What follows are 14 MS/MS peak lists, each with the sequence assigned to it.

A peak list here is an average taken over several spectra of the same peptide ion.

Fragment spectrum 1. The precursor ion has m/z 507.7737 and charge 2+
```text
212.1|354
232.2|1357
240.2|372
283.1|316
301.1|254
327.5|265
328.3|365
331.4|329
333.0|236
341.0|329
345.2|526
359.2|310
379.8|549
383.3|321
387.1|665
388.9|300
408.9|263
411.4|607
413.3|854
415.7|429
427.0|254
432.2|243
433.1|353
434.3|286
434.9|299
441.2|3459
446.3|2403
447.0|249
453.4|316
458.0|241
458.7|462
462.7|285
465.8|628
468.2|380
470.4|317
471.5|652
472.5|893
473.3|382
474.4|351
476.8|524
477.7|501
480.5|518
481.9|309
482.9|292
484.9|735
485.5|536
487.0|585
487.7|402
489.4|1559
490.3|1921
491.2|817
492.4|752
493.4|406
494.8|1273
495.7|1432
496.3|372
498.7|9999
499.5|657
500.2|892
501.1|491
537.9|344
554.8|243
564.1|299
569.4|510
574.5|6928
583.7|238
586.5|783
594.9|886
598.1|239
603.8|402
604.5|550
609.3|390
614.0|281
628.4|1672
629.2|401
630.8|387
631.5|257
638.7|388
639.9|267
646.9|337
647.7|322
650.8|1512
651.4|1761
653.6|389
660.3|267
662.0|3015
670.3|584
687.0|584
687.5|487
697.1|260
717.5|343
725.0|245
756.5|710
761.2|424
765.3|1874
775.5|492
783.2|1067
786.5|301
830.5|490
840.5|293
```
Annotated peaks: y2 at 232.2, y3 at 345.2, y4 at 446.3, y5 at 574.5, y6 at 687.5, b4 at 441.2, b6 at 670.3, b8 at 840.5, p-H2O++ at 498.7
Matches:
1. C[Pyro-carbamidomethyl]IAIQTIGR, probability 99%
Monoisotopic mass: 1013.5328 Da | Matched intensity: 34%

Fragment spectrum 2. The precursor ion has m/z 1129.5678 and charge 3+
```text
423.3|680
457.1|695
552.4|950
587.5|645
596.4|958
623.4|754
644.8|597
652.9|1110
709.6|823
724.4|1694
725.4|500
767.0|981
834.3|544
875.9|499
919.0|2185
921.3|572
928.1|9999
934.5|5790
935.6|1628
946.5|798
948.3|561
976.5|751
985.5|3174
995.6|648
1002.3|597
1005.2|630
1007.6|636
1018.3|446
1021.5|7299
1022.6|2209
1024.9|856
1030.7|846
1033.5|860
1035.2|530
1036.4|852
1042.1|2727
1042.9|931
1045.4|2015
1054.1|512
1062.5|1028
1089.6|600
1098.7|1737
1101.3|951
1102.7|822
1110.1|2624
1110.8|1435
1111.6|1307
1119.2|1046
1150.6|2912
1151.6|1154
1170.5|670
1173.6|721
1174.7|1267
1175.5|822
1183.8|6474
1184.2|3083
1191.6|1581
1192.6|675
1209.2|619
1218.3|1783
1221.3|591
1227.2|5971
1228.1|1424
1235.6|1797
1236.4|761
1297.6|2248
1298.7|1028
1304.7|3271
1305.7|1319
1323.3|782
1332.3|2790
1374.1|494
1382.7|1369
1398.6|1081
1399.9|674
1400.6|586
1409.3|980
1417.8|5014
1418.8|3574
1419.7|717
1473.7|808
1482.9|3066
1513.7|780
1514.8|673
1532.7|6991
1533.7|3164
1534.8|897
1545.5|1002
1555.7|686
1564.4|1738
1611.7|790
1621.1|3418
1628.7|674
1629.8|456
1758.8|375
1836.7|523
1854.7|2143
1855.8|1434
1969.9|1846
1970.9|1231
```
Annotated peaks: y3 at 423.3, y4 at 552.4, y5 at 623.4, y6 at 724.4, y8 at 934.5, y9 at 1021.5, y10 at 1150.6, y11 at 1297.6, y12 at 1398.6, y13 at 1513.7, y14 at 1628.7, y16 at 1854.7, y16++ at 928.1, y17 at 1969.9, y17++ at 985.5, y18++ at 1042.1, y19++ at 1098.7, y22++ at 1221.3, y28++ at 1545.5, y28+++ at 1030.7, b9 at 946.5, b10 at 1033.5, b12 at 1191.6, b12++ at 596.4, b13 at 1304.7, b13++ at 652.9, b14 at 1417.8, b14++ at 709.6, b15 at 1532.7, b15++ at 767.0, b17 at 1758.8, b20++ at 1045.4, b21++ at 1119.2, b22++ at 1183.8, b23++ at 1227.2, b25++ at 1332.3, b26++ at 1382.7, b28++ at 1482.9, b29++ at 1564.4, b30++ at 1621.1, y16-H2O++ at 919.0, y17-H2O++ at 976.5, y19-H2O++ at 1089.6, b12-H2O at 1173.6, b20-H2O++ at 1036.4, b21-H2O++ at 1110.1, b22-H2O++ at 1174.7, b23-H2O++ at 1218.3, b25-H2O++ at 1323.3, b27-H2O++ at 1409.3, b28-H2O++ at 1473.7, y6 13C at 725.4, y8 13C at 935.6, y9 13C at 1022.6, y10 13C at 1151.6, b12 13C at 1192.6, y11 13C at 1298.7, b13 13C at 1305.7, b14 13C at 1418.8, b15 13C at 1533.7, y16 13C at 1855.8, y17 13C at 1970.9
Matches:
1. IAIPLHETASSAILDPEDDTFESPITAEYLK, probability 99%
Monoisotopic mass: 3385.6817 Da | Matched intensity: 81%

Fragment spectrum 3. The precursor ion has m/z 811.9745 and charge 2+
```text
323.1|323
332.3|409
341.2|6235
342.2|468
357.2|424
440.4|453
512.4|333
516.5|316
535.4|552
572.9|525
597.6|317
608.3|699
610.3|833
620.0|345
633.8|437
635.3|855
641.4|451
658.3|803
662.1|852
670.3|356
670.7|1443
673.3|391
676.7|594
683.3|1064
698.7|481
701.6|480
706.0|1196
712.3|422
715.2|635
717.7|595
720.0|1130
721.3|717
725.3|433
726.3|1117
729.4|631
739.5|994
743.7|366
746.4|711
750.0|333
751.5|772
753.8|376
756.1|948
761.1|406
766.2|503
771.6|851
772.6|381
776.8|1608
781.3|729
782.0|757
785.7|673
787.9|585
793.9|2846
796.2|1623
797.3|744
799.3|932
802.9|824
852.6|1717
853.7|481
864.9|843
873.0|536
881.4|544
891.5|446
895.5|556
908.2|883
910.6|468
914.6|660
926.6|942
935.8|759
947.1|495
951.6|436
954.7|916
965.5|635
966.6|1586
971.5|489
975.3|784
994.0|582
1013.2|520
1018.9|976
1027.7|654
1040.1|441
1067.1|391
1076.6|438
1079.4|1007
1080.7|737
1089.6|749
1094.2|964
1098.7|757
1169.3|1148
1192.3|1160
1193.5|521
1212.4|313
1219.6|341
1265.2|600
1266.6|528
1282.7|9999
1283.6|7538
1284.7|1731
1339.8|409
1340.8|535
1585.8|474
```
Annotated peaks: y3 at 341.2, y6 at 715.2, y8 at 965.5, y9 at 1079.4, y10 at 1192.3, y11++ at 670.7, y12++ at 720.0, y13++ at 776.8, b6 at 658.3, b8 at 908.2, b10 at 1169.3, b11 at 1282.7, y3-H2O at 323.1, p-H2O++ at 802.9, y10 13C at 1193.5, b11 13C at 1283.6
Matches:
1. AIVFLNLHNFIPPK, probability 99%
Monoisotopic mass: 1621.9344 Da | Matched intensity: 39%

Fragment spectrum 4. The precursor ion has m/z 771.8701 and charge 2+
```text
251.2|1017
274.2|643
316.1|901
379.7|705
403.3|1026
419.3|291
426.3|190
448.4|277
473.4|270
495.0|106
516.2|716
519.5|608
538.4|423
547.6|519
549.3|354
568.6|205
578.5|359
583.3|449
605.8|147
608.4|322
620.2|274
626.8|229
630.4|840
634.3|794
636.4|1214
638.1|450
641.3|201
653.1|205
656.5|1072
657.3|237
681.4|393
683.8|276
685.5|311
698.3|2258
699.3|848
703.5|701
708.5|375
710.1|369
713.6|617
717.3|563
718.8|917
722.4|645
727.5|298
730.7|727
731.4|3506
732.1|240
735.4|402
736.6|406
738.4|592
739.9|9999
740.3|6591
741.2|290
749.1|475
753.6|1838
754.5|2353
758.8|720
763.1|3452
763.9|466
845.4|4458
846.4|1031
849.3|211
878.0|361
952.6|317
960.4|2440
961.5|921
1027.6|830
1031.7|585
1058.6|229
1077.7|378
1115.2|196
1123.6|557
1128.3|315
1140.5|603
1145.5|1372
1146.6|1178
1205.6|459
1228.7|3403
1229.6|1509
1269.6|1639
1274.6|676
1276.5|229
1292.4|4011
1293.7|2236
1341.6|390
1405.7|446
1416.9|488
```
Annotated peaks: y2 at 274.2, y3 at 403.3, y5 at 630.4, y6++ at 379.7, y7 at 845.4, y8 at 960.4, y10 at 1145.5, y11 at 1292.4, y12 at 1405.7, y12++ at 703.5, b2 at 251.2, b5 at 583.3, b6 at 698.3, b9 at 1027.6, b10 at 1140.5, b11 at 1269.6, y11-H2O at 1274.6, b10-NH3 at 1123.6, p-H2O++ at 763.1, b6 13C at 699.3, y7 13C at 846.4, y8 13C at 961.5, y10 13C at 1146.6
Matches:
1. HIM[Oxidation]NADSQNLEVR, probability 99%
Monoisotopic mass: 1541.7256 Da | Matched intensity: 37%

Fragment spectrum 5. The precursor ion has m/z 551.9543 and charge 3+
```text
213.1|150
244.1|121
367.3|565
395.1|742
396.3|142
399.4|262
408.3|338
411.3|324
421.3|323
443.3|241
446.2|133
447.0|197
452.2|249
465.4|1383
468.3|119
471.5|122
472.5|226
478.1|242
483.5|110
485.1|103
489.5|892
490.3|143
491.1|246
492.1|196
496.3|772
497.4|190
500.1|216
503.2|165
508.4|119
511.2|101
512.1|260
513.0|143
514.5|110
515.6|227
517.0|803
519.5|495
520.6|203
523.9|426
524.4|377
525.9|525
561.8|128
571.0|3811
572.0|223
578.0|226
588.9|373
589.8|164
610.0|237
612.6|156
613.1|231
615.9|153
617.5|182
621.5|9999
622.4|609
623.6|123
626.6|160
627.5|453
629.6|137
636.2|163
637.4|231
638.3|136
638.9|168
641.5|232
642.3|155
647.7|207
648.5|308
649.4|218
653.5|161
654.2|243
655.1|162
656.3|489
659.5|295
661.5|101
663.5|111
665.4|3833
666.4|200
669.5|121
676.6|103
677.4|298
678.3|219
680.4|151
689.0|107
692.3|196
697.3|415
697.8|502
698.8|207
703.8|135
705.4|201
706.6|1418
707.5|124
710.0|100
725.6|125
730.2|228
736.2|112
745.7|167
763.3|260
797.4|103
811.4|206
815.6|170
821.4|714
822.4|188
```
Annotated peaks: y7 at 821.4, y8++ at 489.5, y9++ at 571.0, y10++ at 621.5, y12++ at 706.6, b6 at 677.4, y12-H2O+++ or b8++ at 465.4, y7 13C at 822.4
Matches:
1. ELGLTYRPAEETFK, probability 99%
Monoisotopic mass: 1652.8410 Da | Matched intensity: 42%

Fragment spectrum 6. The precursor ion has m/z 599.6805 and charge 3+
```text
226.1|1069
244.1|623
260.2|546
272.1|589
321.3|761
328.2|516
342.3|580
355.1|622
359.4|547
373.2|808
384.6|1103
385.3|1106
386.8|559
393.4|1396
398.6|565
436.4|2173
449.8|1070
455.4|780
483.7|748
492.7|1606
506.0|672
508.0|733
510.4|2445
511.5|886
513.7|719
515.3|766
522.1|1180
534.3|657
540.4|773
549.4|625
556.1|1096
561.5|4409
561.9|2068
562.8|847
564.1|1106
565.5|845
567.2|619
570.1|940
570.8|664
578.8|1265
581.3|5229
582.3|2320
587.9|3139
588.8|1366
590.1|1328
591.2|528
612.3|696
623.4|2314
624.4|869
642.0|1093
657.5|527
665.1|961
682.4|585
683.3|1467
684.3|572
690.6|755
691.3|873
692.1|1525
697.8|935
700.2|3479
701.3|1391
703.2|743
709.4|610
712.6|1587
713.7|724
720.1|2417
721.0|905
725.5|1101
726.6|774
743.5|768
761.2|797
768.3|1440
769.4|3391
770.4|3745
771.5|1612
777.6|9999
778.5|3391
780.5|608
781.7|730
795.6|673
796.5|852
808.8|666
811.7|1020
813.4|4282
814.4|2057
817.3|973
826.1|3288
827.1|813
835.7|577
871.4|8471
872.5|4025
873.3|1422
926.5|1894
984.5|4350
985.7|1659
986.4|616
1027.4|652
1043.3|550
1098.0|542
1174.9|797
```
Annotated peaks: y2 at 260.2, y3 at 373.2, y4 at 510.4, y5 at 623.4, y6 at 770.4, y7 at 871.4, y7++ at 436.4, y8 at 984.5, y8++ at 492.7, y9++ at 549.4, y11++ at 642.0, y12++ at 691.3, y13++ at 720.1, y14++ at 777.6, y15+++ at 561.5, b2 at 244.1, b5 at 515.3, b7 at 700.2, b8 at 813.4, b9 at 926.5, b10 at 1027.4, b11++ at 587.9, b14++ at 769.4, b15++ at 826.1, b2-H2O at 226.1, b6-NH3 at 612.3, b11-H2O++ at 578.8, y4 13C at 511.5, y5 13C at 624.4, b7 13C at 701.3, y6 13C at 771.5, b8 13C at 814.4, y7 13C at 872.5
Matches:
1. DKDGVNALITFLHLLK, probability 99%
Monoisotopic mass: 1796.0196 Da | Matched intensity: 55%

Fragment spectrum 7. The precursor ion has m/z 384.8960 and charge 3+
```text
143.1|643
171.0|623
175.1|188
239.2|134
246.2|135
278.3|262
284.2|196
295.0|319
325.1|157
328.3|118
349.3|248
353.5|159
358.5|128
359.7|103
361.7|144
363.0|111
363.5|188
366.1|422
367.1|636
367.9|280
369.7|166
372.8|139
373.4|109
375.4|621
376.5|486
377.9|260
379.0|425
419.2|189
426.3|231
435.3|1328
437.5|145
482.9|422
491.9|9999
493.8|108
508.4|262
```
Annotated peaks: y8++ at 435.3, y9++ at 491.9, b2 at 171.0, a2 at 143.1
Matches:
1. GILLHSLGNTK, probability 90%
Monoisotopic mass: 1151.6663 Da | Matched intensity: 63%

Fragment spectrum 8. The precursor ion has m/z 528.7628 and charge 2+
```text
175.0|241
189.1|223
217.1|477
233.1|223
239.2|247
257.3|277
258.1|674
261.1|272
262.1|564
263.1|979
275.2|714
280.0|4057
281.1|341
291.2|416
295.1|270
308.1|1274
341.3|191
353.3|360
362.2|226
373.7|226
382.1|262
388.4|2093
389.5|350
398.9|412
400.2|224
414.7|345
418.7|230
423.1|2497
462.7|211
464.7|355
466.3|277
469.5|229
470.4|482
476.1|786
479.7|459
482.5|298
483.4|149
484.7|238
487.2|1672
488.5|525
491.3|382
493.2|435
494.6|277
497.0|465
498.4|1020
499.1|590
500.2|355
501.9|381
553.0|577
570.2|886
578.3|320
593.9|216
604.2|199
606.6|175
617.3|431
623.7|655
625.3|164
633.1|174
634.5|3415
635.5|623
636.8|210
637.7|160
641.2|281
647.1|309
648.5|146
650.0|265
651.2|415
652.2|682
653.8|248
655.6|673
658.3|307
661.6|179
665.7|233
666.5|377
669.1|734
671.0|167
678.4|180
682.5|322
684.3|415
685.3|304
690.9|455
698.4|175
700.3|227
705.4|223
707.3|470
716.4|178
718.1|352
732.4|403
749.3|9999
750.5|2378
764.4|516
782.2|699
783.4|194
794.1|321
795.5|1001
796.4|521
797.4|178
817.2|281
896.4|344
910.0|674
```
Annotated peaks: y2 at 275.2, y3 at 388.4, y4 at 487.2, y5 at 634.5, y6 at 749.3, y7 at 896.4, b2 at 308.1, b3 at 423.1, b4 at 570.2, b5-H2O at 651.2, b6-H2O at 764.4, a2 at 280.0, y3 13C at 389.5, y5 13C at 635.5
Matches:
1. C[Carbamidomethyl]FDFVLQK, probability 99%
Monoisotopic mass: 1055.5110 Da | Matched intensity: 46%

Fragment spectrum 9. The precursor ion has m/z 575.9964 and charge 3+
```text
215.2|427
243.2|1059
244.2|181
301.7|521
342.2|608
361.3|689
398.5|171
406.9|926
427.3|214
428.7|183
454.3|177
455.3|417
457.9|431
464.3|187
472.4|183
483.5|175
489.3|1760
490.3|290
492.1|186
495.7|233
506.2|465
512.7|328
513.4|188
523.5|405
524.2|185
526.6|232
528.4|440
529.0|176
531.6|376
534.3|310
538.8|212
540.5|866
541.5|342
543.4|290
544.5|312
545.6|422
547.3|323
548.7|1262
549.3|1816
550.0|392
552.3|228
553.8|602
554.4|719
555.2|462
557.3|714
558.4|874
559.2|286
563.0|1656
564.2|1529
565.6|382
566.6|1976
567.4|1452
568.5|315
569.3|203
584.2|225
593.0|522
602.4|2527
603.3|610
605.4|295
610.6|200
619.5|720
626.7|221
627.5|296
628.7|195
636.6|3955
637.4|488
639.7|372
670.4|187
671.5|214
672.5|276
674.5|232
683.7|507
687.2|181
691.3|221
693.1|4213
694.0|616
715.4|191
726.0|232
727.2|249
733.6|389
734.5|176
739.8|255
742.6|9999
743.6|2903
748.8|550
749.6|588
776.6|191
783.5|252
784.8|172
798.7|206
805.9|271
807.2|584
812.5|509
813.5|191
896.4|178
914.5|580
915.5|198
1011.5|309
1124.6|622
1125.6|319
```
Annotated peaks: y3 at 361.3, y4 at 489.3, y5 at 602.4, y7 at 812.5, y7++ at 406.9, y9++ at 528.4, y10++ at 593.0, y11++ at 636.6, y12++ at 693.1, y13++ at 742.6, b2 at 243.2, b3 at 342.2, b4 at 455.3, b6 at 671.5, b8 at 914.5, b8++ at 457.9, b9 at 1011.5, b10 at 1124.6, b10++ at 563.0, b11++ at 619.5, a2 at 215.2, y4 13C at 490.3, y5 13C at 603.3, y7 13C at 813.5, b8 13C at 915.5, b10 13C at 1125.6
Matches:
1. IEVISEKDPILQSVR, probability 99%
Monoisotopic mass: 1724.9672 Da | Matched intensity: 51%

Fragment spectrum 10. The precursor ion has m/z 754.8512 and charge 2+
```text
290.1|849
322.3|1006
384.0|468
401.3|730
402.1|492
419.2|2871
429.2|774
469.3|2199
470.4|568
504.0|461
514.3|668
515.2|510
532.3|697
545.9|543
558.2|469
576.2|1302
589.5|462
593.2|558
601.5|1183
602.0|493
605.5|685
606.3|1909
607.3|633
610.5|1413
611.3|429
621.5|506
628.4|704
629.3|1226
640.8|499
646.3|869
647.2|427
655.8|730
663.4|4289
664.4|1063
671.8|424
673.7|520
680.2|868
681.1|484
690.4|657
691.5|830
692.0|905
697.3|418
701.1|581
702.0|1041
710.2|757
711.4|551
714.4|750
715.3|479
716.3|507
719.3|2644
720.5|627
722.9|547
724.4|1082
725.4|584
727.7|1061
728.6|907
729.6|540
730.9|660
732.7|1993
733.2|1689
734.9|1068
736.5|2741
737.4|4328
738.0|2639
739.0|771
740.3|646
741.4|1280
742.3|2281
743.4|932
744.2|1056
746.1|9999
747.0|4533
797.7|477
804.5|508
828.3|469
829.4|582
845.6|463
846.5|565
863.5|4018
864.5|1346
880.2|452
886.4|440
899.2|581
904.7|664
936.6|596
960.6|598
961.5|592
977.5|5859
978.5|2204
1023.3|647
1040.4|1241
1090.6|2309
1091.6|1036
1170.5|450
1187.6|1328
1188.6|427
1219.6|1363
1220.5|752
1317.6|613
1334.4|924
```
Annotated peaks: y2 at 322.3, y3 at 469.3, y4 at 606.3, y5 at 663.4, y7 at 863.5, y8 at 977.5, y9 at 1090.6, y10 at 1219.6, y10++ at 610.5, b2 at 290.1, b3 at 419.2, b4 at 532.3, b5 at 646.3, b9 at 1040.4, b10 at 1187.6, y10-H2O++ at 601.5, b4-H2O at 514.3, b5-H2O at 628.4, b5-NH3 at 629.3, b6-H2O at 741.4, b6-NH3 at 742.3, b7-H2O at 828.3, b7-NH3 at 829.4, b8-NH3 at 886.4, b10-NH3 at 1170.5, b11-NH3 at 1317.6, p-H2O++ at 746.1, y3 13C at 470.4, y4 13C at 607.3, b5 13C at 647.2, y5 13C at 664.4, b6-NH3 13C at 743.4, y7 13C at 864.5, y8 13C at 978.5, y9 13C at 1091.6, b10 13C at 1188.6, y10 13C at 1220.5
Matches:
1. C[Carbamidomethyl]EELNISGHFFR, probability 99%
Monoisotopic mass: 1507.6878 Da | Matched intensity: 52%

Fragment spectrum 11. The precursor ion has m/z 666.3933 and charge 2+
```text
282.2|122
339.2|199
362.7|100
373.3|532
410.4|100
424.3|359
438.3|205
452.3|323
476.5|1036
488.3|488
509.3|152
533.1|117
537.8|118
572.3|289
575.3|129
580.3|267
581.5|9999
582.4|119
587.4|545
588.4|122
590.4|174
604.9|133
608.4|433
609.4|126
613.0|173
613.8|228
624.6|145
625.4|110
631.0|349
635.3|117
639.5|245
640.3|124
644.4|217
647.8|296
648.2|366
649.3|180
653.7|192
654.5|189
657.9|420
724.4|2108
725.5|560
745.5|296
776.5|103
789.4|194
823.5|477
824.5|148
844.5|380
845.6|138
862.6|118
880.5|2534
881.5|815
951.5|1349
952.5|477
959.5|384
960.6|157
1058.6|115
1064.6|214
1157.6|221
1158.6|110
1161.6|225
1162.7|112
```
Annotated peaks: y3 at 373.3, y4 at 488.3, y5 at 587.4, y6 at 724.4, y7 at 823.5, y8 at 880.5, y9 at 951.5, y9++ at 476.5, y10 at 1064.6, y11 at 1161.6, y11++ at 581.5, b5 at 452.3, b7 at 608.4, b8 at 745.5, b9 at 844.5, b10 at 959.5, b12 at 1157.6, y11-H2O++ at 572.3, a5 at 424.3, a7 at 580.3, y5 13C at 588.4, b7 13C at 609.4, y6 13C at 725.5, y7 13C at 824.5, b9 13C at 845.6, y8 13C at 881.5, y9 13C at 952.5, b10 13C at 960.6, b12 13C at 1158.6, y11 13C at 1162.7
Matches:
1. GLPIAGVHVDVVR, probability 99%
Monoisotopic mass: 1330.7721 Da | Matched intensity: 82%

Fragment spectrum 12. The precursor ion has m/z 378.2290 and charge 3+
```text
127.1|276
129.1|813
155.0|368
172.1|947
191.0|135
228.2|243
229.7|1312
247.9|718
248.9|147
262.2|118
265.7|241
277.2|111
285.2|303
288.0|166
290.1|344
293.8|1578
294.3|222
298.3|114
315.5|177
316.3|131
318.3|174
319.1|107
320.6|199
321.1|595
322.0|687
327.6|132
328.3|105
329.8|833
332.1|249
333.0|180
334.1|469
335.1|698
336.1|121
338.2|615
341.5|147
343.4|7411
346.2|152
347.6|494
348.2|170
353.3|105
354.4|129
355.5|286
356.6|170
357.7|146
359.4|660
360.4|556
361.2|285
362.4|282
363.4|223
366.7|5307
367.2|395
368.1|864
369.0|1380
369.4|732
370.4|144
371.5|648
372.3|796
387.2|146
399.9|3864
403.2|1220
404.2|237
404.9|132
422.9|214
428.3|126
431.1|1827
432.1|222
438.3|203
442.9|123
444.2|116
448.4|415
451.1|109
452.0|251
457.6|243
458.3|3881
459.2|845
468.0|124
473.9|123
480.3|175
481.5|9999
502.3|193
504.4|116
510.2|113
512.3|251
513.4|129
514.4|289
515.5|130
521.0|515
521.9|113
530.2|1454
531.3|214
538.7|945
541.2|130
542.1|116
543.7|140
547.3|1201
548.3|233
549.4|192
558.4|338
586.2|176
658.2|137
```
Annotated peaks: y4 at 458.3, y4++ at 229.7, y5++ at 293.8, y6++ at 343.4, y7++ at 399.9, y8++ at 481.5, y9++ at 538.7, b2 at 172.1, b3 at 335.1, b5 at 547.3, b6++ at 338.2, y1-H2O at 129.1, b2-NH3 at 155.0, b4-NH3 at 431.1, b4-NH3 13C at 432.1, y4 13C at 459.2, b5 13C at 548.3
Matches:
1. GNYLVKPITK, probability 99%
Monoisotopic mass: 1131.6652 Da | Matched intensity: 55%

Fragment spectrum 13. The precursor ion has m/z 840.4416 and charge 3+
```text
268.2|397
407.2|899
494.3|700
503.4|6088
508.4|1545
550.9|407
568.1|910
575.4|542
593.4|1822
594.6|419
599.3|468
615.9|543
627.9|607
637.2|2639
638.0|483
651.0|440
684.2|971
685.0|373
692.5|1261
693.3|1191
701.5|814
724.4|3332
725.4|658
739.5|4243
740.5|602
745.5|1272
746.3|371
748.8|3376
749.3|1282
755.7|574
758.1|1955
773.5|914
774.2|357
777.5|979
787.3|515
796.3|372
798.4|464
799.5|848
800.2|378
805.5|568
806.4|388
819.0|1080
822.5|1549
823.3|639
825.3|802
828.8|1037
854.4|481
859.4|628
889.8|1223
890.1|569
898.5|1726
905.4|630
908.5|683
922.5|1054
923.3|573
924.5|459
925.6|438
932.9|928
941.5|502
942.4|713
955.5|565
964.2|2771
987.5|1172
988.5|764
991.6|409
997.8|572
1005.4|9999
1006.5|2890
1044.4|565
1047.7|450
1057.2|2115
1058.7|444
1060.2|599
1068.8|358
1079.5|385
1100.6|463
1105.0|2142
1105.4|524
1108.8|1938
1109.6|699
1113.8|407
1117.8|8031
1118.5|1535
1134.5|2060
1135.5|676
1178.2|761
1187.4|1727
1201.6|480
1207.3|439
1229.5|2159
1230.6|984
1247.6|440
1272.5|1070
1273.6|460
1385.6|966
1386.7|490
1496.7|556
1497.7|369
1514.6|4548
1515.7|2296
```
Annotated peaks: y3 at 407.2, y4 at 508.4, y5 at 637.2, y6 at 724.4, y8 at 908.5, y9 at 1005.4, y9++ at 503.4, y10 at 1134.5, y11 at 1247.6, y14++ at 798.4, y17++ at 964.2, y20++ at 1117.8, b6 at 593.4, b11 at 1201.6, b12 at 1272.5, b13 at 1385.6, b14 at 1514.6, b14++ at 758.1, b17++ at 898.5, b20++ at 1057.2, b22++ at 1187.4, y9-H2O at 987.5, b3-H2O at 268.2, b14-H2O at 1496.7, b14-H2O++ at 748.8, b18-H2O++ at 932.9, b6 13C at 594.6, y6 13C at 725.4, y10 13C at 1135.5, b12 13C at 1273.6, b13 13C at 1386.7, b14-H2O 13C at 1497.7, b14 13C at 1515.7
Matches:
1. ATLPPLPYAYNALEPALSETIM[Oxidation]K, probability 99%
Monoisotopic mass: 2518.3029 Da | Matched intensity: 55%

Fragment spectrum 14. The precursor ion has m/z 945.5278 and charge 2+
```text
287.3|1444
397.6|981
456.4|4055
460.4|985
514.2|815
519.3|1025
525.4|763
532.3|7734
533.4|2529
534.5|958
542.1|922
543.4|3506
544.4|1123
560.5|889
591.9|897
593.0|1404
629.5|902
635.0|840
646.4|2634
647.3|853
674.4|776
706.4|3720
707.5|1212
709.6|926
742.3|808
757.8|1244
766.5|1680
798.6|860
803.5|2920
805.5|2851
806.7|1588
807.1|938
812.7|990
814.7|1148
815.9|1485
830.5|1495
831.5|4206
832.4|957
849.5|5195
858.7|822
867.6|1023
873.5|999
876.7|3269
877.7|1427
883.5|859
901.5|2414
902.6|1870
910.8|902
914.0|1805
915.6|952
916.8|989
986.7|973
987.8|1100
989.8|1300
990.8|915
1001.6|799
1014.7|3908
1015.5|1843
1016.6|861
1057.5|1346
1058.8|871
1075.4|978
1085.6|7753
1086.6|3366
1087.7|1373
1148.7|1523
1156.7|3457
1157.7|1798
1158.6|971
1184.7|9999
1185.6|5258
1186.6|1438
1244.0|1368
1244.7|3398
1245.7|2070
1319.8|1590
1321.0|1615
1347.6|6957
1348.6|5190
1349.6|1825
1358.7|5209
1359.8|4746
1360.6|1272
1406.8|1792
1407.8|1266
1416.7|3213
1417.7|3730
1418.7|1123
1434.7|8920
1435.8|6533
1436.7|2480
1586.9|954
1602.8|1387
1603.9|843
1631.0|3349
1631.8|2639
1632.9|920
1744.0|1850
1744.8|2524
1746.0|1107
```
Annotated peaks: y4 at 456.4, y5 at 543.4, y6 at 706.4, y7 at 805.5, y8 at 876.7, y9 at 989.8, y12 at 1244.7, y13 at 1358.7, y15 at 1586.9, b4 at 532.3, b5 at 646.4, b7 at 830.5, b8 at 901.5, b9 at 1014.7, b10 at 1085.6, b11 at 1184.7, b12 at 1347.6, b12++ at 674.4, b13 at 1434.7, b15 at 1631.0, b16 at 1744.0, y5-H2O at 525.4, b2-NH3 at 287.3, b4-H2O at 514.2, b8-H2O at 883.5, b13-H2O at 1416.7, b4 13C at 533.4, y5 13C at 544.4, b5 13C at 647.3, y6 13C at 707.5, y8 13C at 877.7, y9 13C at 990.8, b10 13C at 1086.6, b11 13C at 1185.6, y12 13C at 1245.7, b12 13C at 1348.6, y13 13C at 1359.8, b13 13C at 1435.8, b15 13C at 1631.8
Matches:
1. FRLDNPSALAVYSPVLK, probability 99%
Monoisotopic mass: 1889.0411 Da | Matched intensity: 60%

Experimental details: Derived from Schizosaccharomyces pombe. Fragmentation was done with CID. Low-resolution MS/MS; allow 0.5 m/z on fragment masses.